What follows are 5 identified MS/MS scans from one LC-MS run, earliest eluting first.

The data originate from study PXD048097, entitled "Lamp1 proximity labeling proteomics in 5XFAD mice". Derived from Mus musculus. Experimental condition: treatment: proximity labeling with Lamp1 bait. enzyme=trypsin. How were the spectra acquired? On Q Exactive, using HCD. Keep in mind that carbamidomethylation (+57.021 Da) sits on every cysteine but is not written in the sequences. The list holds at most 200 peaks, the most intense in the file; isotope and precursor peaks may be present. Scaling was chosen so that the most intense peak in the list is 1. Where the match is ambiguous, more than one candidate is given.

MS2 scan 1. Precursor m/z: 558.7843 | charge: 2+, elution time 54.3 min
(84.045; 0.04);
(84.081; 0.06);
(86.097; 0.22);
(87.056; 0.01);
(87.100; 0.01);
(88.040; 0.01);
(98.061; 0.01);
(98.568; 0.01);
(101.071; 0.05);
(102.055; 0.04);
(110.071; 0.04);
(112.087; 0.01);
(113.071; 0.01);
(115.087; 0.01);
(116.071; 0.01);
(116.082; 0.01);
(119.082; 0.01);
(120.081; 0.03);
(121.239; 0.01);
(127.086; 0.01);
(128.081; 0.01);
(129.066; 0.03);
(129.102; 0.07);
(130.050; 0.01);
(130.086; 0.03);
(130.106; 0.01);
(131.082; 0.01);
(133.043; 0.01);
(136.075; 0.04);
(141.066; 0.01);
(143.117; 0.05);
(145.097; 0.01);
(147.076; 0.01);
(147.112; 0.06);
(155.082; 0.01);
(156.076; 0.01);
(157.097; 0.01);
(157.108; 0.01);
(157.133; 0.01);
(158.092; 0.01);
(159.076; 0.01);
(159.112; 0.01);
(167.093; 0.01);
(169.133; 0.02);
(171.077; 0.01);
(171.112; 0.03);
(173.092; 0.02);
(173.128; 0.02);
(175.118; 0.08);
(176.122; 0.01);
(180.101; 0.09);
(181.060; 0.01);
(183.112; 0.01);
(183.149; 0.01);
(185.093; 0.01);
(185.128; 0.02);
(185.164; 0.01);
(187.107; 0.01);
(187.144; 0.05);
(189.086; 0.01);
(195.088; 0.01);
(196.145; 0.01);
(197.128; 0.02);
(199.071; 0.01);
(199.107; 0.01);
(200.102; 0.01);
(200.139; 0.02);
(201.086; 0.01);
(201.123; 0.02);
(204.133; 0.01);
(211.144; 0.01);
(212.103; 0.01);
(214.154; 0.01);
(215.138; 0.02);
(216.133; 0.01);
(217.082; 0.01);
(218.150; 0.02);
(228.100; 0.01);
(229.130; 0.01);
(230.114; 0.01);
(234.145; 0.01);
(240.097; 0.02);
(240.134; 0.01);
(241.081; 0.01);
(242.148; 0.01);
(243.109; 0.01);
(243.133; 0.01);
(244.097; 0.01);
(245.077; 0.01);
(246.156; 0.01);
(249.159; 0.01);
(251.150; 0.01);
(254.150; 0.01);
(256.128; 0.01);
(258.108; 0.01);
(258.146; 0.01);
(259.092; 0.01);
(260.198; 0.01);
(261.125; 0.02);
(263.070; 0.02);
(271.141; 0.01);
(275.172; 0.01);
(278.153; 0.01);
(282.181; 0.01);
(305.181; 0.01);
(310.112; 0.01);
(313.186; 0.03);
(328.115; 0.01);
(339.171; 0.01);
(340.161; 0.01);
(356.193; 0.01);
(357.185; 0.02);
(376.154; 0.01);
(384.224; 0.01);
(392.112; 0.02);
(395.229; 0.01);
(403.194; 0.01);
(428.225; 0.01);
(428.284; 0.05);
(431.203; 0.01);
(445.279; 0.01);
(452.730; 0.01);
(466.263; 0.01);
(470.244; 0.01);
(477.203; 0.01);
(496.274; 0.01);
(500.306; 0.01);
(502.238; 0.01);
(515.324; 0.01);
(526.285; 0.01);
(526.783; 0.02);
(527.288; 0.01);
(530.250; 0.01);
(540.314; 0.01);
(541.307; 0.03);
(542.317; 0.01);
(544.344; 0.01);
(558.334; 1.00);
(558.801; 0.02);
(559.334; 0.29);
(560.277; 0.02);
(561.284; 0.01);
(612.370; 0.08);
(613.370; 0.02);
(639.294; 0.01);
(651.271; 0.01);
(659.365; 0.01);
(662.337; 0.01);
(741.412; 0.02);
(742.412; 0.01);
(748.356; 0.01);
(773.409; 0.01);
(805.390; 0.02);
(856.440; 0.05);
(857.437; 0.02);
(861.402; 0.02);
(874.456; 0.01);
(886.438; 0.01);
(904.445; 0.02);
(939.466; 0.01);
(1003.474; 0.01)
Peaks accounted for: 147.112: y1; 218.150: y2; 428.284: y4; 612.370: y6; 741.412: y7; 856.440: y8; 1003.474: y9; 502.238: y9++; 261.125: b2; 376.154: b3; 129.102: y1-H2O; 130.086: y1-NH3; 200.139: y2-H2O; 201.123: y2-NH3; 249.159: y5-H2O++; 470.244: y9-CH4SO++; 197.128: b2-CH4SO; 526.783: p-CH4SO++; 282.181: PLA internal; 392.112: M(ox)DE internal; 395.229: PSPL internal; 466.263: PSPLA internal; 84.045: imm(E-H2O); 84.081: imm(K-NH3); 86.097: imm(L/I); 88.040: imm(D); 102.055: imm(E); 87.100: imm(L/I) isotope; 130.106: y1-H2O isotope; 527.288: p-CH4SO++ isotope; 613.370: y6 isotope; 742.412: y7 isotope; 857.437: y8 isotope
First choice: IM(ox)DEPSPLAK - 99%
PTMs: oxidation on M2 | Monoisotopic mass: 1115.5533 Da | Backbone bonds with an ion: 7 of 9 | Protein's organism: Mus musculus | Observed mass: 1115.554 Da | Order not fixed by the main ion series: P5-S6, P7-L8
Apparently also in the isolation window: GIATNDVGIQK, charge 2, m/z 558.31; its peaks: 171.112: b2; 242.148: b3; 275.172: y2; 445.279: y4; 544.344: y5; 773.409: y7; 874.456: y8

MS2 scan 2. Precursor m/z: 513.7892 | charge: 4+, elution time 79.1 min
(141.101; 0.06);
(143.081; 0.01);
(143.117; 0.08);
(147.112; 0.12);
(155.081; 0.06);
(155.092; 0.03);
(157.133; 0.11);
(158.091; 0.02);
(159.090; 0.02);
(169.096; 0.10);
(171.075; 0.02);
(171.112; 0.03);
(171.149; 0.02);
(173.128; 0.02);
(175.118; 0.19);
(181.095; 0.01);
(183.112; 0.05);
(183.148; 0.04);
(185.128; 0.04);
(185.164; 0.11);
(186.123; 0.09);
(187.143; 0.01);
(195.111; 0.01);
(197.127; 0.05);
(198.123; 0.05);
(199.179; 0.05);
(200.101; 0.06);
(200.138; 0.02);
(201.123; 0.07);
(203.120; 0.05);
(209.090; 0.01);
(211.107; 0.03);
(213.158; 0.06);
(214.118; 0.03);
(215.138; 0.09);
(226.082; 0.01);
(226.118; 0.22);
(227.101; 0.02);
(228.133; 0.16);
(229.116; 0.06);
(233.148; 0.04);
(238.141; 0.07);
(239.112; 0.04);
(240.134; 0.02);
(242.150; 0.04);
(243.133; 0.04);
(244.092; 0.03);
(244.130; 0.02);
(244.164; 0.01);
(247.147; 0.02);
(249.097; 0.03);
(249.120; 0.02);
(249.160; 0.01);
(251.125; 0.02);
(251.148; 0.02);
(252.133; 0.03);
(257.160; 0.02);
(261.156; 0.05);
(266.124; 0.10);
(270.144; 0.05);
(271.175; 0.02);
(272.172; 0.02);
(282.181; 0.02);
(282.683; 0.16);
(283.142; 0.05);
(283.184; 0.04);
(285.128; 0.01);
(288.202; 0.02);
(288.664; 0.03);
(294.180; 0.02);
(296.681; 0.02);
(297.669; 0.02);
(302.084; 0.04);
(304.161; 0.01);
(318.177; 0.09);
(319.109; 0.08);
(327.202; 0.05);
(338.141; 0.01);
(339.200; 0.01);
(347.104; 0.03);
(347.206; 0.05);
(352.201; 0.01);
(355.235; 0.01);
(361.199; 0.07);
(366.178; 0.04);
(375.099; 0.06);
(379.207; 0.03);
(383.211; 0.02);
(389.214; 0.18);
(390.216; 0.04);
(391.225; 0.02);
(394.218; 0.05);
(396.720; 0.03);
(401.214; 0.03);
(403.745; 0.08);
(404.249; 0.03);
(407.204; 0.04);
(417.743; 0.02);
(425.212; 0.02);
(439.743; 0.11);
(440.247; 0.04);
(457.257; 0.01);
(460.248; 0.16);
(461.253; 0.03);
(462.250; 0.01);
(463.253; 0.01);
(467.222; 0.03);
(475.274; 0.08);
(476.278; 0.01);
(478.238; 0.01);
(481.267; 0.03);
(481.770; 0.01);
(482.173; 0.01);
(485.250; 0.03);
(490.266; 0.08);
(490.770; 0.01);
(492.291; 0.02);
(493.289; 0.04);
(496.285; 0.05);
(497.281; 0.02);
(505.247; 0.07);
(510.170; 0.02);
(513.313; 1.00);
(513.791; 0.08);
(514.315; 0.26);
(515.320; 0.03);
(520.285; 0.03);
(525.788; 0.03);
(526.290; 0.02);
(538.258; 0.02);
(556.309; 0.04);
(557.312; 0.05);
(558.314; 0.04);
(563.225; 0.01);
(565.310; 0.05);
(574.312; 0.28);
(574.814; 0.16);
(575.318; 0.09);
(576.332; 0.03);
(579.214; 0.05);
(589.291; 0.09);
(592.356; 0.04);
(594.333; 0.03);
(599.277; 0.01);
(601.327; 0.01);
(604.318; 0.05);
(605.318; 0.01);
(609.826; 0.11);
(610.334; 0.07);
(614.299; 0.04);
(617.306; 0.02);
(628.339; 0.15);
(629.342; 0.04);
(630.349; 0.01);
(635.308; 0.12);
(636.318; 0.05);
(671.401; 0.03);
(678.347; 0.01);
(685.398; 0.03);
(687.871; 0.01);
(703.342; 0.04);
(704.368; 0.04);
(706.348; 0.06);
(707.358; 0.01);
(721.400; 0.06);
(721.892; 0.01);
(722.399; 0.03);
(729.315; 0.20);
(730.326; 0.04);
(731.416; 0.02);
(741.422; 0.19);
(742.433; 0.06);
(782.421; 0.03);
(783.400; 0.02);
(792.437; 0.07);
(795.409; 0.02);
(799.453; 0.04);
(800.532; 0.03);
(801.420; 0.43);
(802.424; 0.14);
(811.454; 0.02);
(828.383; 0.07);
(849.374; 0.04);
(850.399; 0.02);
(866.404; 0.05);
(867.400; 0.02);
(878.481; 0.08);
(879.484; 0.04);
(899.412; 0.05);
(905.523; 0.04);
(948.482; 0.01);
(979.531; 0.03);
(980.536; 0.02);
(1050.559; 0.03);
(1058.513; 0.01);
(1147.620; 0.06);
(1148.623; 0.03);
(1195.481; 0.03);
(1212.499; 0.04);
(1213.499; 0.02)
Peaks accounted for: 175.118: y1; 288.202: y2; 257.160: y4++; 628.339: y5; 741.422: y6; 878.481: y7; 439.743: y7++; 979.531: y8; 490.266: y8++; 1050.559: y9; 525.788: y9++; 1147.620: y10; 574.312: y10++; 383.211: y10+++; 609.826: y11++; 266.124: b2; 394.218: b3; 493.289: b4; 247.147: b4++; 592.356: b5; 296.681: b5++; 198.123: b5+++; 721.400: b6; 361.199: b6++; 417.743: b7++; 905.523: b8; 158.091: y1-NH3; 271.175: y2-NH3; 496.285: y4-NH3; 481.267: y8-H2O++; 565.310: y10-H2O++; 721.892: y13-H2O++; 249.097: b2-NH3; 475.274: b4-H2O; 238.141: b4-H2O++; 704.368: b6-NH3; 352.201: b6-H2O++; 513.791: p++++; 240.134: APA internal; 252.133: PAT-H2O internal; 270.144: PAT internal; 282.181: IAP internal; 339.200: PQL internal; 366.178: HLD internal; 407.204: PATH internal; 467.222: THLD internal; 520.285: PATHL internal; 635.308: PATHLD internal; 440.247: y7++ isotope; 476.278: b4-H2O isotope; 481.770: y8-H2O++ isotope; 490.770: y8++ isotope; 526.290: y9++ isotope; 574.814: y10++ isotope; 575.318: y10++ 2nd isotope; 629.342: y5 isotope; 630.349: y5 2nd isotope; 722.399: b6 isotope; 879.484: y7 isotope; 980.536: y8 isotope; 1148.623: y10 isotope
First choice: HQKVVEIAPATHLDPQLR - 99%
PTMs: none | Monoisotopic mass: 2051.1276 Da | Backbone bonds with an ion: 15 of 17 | Observed mass: 2051.128 Da | Order not fixed by the main ion series: H1-Q2, P15-Q16

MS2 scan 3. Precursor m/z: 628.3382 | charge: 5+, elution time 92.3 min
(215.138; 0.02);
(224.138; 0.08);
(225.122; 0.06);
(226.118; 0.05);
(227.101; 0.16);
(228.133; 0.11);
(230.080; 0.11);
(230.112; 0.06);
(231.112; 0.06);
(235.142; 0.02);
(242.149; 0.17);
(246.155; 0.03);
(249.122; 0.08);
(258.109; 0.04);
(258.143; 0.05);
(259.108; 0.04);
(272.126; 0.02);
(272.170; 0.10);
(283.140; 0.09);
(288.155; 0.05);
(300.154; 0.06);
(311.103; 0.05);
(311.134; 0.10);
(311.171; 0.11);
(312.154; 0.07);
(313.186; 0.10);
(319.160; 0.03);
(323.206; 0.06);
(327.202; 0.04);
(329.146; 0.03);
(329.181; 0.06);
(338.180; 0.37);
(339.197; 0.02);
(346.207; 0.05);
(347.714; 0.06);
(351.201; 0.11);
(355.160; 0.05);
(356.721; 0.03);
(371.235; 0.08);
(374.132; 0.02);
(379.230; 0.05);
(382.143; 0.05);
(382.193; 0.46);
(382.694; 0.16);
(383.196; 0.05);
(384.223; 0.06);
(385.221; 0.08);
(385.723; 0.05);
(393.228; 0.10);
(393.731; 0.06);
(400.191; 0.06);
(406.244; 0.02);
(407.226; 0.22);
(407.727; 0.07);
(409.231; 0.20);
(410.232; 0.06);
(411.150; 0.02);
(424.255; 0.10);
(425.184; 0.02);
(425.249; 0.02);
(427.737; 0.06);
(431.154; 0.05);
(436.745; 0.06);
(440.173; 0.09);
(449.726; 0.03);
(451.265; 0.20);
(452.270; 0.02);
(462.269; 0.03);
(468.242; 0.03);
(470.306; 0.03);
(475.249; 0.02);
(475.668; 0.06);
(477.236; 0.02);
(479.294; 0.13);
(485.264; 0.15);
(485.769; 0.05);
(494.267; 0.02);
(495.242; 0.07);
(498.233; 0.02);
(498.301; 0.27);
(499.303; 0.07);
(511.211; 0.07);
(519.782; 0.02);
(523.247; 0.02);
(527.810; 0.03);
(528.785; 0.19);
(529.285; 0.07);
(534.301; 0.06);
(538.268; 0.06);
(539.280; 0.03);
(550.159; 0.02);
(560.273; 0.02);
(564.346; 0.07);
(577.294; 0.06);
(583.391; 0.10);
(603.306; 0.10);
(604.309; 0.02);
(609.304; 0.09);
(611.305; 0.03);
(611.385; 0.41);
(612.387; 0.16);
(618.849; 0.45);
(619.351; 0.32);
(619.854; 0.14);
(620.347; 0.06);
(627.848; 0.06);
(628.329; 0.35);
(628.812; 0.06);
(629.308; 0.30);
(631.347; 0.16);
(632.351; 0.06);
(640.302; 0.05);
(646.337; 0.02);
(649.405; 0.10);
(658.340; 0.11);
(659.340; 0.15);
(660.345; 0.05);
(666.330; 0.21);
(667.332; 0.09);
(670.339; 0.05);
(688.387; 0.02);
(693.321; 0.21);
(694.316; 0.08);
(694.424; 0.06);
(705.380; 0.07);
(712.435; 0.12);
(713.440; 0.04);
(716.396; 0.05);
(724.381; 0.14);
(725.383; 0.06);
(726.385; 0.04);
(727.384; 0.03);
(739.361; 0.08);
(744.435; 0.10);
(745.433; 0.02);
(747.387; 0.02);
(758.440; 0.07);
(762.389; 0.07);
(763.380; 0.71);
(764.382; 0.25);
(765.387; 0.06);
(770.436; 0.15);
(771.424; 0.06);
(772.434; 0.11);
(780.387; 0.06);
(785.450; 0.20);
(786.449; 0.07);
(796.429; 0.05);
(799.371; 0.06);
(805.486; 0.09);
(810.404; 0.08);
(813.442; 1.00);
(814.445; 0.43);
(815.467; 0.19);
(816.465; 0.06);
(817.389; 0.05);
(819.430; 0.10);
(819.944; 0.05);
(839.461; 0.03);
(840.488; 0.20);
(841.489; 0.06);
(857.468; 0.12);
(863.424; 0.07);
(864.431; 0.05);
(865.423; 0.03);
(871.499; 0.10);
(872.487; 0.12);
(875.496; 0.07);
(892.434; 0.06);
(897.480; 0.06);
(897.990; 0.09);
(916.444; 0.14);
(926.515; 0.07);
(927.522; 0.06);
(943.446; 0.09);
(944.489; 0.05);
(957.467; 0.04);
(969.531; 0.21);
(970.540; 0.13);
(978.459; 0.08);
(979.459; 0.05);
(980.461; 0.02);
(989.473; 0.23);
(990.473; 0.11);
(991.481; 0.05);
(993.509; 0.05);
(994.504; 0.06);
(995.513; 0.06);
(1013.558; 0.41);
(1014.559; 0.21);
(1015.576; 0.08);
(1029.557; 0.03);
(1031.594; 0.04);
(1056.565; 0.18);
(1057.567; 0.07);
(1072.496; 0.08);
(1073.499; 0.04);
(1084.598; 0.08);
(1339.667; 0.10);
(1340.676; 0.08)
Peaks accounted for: 409.231: y3; 538.268: y4; 609.304: y5; 666.330: y6; 763.380: y7; 382.193: y7++; 892.434: y8; 989.473: y9; 495.242: y9++; 1339.667: y13; 670.339: y13++; 819.430: y16++; 897.480: y18++; 994.504: y29+++; 385.221: b3; 498.301: b4; 611.385: b5; 712.435: b6; 356.721: b6++; 840.488: b7; 494.267: b8++; 694.424: b6-H2O; 347.714: b6-H2O++; 485.264: b8-H2O++; 470.306: a4; 583.391: a5; 628.329: p^5; 226.118: PGA internal; 230.112: GTA internal; 258.109: GAE internal; 327.202: GVGL internal; 351.201: PGPV internal; 355.160: EPGA internal; 577.294: PGPVPE internal; 382.694: y7++ isotope; 383.196: y7++ 2nd isotope; 410.232: y3 isotope; 485.769: b8-H2O++ isotope; 499.303: b4 isotope; 612.387: b5 isotope; 667.332: y6 isotope; 713.440: b6 isotope; 764.382: y7 isotope; 765.387: y7 2nd isotope; 841.489: b7 isotope; 990.473: y9 isotope; 991.481: y9 2nd isotope; 1340.676: y13 isotope
First choice: RDILITQM(ox)GTAQGVGLKPGPVPEPGAEPHR - 99%
PTMs: oxidation on M8 | Monoisotopic mass: 3136.6452 Da | Backbone bonds with an ion: 17 of 29 | Protein's organism: Mus musculus | Observed mass: 3136.655 Da | Order not fixed by the main ion series: D2-I3, G9-Q12, G13-V14, G15-K17, P18-V21, P28-R30

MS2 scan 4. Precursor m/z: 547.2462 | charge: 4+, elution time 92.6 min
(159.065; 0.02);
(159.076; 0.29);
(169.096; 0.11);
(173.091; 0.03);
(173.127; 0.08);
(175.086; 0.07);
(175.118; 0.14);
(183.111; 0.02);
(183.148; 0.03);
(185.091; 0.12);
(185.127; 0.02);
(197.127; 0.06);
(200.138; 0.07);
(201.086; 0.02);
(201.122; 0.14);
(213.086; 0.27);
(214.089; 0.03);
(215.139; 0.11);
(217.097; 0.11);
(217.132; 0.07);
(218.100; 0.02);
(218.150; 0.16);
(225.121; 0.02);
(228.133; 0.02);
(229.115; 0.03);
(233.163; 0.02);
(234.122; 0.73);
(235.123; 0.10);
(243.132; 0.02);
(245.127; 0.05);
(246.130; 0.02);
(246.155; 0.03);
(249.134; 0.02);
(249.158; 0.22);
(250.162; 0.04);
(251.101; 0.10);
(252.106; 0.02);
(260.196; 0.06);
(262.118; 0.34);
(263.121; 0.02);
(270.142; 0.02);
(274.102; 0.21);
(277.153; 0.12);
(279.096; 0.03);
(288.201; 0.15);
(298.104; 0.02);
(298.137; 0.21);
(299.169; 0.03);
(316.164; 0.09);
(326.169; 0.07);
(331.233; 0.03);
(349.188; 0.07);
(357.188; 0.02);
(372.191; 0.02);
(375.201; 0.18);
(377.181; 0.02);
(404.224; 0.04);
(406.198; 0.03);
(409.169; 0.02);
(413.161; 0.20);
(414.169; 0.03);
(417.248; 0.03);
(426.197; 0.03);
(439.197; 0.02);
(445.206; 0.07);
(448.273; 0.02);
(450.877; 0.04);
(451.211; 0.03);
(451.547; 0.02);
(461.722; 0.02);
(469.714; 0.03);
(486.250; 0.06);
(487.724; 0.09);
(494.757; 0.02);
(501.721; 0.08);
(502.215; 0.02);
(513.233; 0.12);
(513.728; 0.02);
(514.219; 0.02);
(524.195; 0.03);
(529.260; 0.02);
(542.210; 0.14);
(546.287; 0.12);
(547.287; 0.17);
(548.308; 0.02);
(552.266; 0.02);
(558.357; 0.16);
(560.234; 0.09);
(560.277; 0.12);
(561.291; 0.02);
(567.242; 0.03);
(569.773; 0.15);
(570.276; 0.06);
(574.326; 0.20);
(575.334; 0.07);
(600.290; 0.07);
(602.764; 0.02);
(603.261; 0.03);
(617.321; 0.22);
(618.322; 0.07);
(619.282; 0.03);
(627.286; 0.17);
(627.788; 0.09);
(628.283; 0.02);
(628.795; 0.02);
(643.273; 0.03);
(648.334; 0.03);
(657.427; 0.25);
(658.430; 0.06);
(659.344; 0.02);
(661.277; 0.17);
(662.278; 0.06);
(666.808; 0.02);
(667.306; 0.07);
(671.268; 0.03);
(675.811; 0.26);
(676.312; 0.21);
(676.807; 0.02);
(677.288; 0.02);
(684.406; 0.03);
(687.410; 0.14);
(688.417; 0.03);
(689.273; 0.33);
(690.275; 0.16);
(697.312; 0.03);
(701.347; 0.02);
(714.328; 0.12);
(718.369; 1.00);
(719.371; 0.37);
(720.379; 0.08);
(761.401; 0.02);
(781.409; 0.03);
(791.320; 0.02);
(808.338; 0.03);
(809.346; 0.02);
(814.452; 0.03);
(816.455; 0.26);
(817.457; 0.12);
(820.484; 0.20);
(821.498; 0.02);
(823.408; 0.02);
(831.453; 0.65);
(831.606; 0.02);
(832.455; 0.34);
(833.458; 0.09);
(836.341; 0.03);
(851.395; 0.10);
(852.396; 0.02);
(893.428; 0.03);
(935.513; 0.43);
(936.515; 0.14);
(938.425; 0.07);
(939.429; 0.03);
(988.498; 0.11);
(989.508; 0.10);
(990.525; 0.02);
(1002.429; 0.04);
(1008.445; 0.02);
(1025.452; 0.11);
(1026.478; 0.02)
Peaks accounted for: 218.150: y2; 349.188: y3; 486.250: y4; 600.290: y5; 714.328: y6; 851.395: y7; 426.197: y7++; 938.425: y8; 469.714: y8++; 1025.452: y9; 513.233: y9++; 569.773: y10++; 627.286: y11++; 675.811: y12++; 450.877: y12+++; 245.127: b2; 316.164: b3; 445.206: b4; 560.234: b5; 689.273: b6; 836.341: b7; 200.138: y2-H2O; 201.122: y2-NH3; 697.312: y6-NH3; 666.808: y12-H2O++; 667.306: y12-NH3++; 671.268: b6-H2O; 217.132: a2; 661.277: a6; 298.137: PAE internal; 326.169: PDL internal; 542.210: PAEDE internal; 246.130: b2 isotope; 451.211: y12+++ isotope; 451.547: y12+++ 2nd isotope; 570.276: y10++ isotope; 627.788: y11++ isotope; 662.278: a6 isotope; 676.312: y12++ isotope; 690.275: b6 isotope; 852.396: y7 isotope; 939.429: y8 isotope
First choice: FPAEDEFPDLSSHNNHMAK - 99%
PTMs: none | Monoisotopic mass: 2184.9535 Da | Backbone bonds with an ion: 16 of 18 | Protein's organism: Mus musculus | Observed mass: 2184.956 Da | Order not fixed by the main ion series: F1-P2, A18-K19
Apparently also in the isolation window: YLELGITQR, charge 2, m/z 546.81; its peaks: 175.118: y1; 277.153: b2; 404.224: y3; 406.198: b3; 574.326: y5; 687.410: y6; 816.455: y7

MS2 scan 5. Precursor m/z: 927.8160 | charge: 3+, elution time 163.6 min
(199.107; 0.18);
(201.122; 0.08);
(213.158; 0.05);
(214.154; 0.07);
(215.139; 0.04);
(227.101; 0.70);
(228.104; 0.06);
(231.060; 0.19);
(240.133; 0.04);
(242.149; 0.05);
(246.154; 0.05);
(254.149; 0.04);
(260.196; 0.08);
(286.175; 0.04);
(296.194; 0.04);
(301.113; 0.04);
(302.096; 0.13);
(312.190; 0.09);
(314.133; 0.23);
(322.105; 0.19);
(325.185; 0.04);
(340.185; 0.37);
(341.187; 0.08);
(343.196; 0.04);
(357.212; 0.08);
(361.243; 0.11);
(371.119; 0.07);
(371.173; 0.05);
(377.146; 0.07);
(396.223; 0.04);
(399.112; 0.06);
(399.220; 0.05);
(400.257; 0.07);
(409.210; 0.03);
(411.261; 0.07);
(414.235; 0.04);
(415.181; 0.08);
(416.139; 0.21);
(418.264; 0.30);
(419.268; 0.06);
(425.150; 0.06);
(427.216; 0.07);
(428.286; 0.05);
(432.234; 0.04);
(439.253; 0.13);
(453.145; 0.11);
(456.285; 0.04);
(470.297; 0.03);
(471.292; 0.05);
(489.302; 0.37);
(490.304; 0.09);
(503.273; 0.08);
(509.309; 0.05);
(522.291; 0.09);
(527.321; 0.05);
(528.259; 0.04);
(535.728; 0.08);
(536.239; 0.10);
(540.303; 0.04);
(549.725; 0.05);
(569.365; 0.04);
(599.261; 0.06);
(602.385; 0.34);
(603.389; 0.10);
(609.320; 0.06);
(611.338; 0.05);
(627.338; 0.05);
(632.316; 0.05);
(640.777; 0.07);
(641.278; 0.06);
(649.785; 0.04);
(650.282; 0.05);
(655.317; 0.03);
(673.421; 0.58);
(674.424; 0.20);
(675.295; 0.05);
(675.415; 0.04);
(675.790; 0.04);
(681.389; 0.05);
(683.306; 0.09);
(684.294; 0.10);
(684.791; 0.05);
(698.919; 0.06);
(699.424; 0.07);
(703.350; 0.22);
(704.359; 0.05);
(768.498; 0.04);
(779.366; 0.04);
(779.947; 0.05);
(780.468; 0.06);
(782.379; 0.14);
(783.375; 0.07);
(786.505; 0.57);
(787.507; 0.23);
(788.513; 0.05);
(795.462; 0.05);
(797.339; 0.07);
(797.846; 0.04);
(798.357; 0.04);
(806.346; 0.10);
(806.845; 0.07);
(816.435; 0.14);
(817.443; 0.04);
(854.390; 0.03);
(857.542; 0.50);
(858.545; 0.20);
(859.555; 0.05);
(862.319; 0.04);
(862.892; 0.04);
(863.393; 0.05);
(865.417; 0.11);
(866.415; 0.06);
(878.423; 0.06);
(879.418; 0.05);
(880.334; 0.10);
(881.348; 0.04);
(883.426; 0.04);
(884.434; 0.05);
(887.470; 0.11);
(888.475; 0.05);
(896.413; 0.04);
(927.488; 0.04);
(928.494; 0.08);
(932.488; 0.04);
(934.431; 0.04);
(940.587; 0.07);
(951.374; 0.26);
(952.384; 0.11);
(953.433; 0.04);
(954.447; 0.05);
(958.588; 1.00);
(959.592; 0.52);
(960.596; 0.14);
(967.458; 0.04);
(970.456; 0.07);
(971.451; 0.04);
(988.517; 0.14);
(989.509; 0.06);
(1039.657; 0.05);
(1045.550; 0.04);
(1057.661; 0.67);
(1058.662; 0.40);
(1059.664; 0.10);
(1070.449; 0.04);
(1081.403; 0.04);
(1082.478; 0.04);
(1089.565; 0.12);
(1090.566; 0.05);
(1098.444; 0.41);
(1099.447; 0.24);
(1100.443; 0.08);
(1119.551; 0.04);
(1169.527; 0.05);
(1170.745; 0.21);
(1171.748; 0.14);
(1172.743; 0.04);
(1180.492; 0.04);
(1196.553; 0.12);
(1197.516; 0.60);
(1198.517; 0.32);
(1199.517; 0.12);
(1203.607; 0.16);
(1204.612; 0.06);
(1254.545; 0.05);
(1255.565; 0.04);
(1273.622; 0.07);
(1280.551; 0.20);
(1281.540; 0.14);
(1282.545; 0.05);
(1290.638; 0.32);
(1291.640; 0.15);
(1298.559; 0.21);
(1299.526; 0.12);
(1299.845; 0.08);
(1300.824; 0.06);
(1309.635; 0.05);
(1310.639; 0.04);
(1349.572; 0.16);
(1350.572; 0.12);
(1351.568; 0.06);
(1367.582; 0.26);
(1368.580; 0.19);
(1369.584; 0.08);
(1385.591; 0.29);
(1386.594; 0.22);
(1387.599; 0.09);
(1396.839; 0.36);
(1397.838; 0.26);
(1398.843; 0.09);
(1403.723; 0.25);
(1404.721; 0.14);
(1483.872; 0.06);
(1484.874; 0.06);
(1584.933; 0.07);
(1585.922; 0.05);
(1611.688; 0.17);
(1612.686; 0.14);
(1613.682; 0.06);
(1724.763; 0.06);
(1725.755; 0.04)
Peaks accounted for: 260.196: y2; 361.243: y3; 418.264: y4; 489.302: y5; 602.385: y6; 673.421: y7; 786.505: y8; 857.542: y9; 958.588: y10; 1057.661: y11; 1170.745: y12; 1396.839: y14; 698.919: y14++; 1483.872: y15; 301.113: b3; 400.257: y4-H2O; 201.122: y4-NH3++; 471.292: y5-H2O; 768.498: y8-H2O; 940.587: y10-H2O; 1280.551: b12-NH3; 640.777: b12-NH3++; 1367.582: b13-NH3; 684.294: b13-NH3++; 797.339: b15-NH3++; 927.488: p+++; 199.107: PE-CO internal; 213.158: IV internal; 215.139: TL internal; 227.101: PE internal; 242.149: IAG internal; 286.175: TAL internal; 314.133: SPE internal; 340.185: PEI internal; 343.196: IAGT internal; 357.212: TALA internal; 415.181: TSPE internal; 427.216: SPEI internal; 439.253: PEIV internal; 540.303: PEIVT internal; 611.338: PEIVTA internal; 228.104: PE internal isotope; 341.187: PEI internal isotope; 419.268: y4 isotope; 490.304: y5 isotope; 603.389: y6 isotope; 641.278: b12-NH3++ isotope; 674.424: y7 isotope; 684.791: b13-NH3++ isotope; 699.424: y14++ isotope; 787.507: y8 isotope; 788.513: y8 2nd isotope; 797.846: b15-NH3++ isotope; 858.545: y9 isotope; 859.555: y9 2nd isotope; 959.592: y10 isotope; 960.596: y10 2nd isotope; 1058.662: y11 isotope; 1059.664: y11 2nd isotope; 1171.748: y12 isotope; 1172.743: y12 2nd isotope; 1368.580: b13-NH3 isotope; 1369.584: b13-NH3 2nd isotope; 1397.838: y14 isotope; 1398.843: y14 2nd isotope; 1484.874: y15 isotope
First choice: NDANPETHAFVTSPEIVTALAIAGTLK isolated at M+1 - 90%
PTMs: none | Monoisotopic mass: 2779.4392 Da | Backbone bonds with an ion: 14 of 26 | Observed mass: 2780.426 Da (M+1 peak) | Order not fixed by the main ion series: N1-A3, N4-T12, P14-E15, L26-K27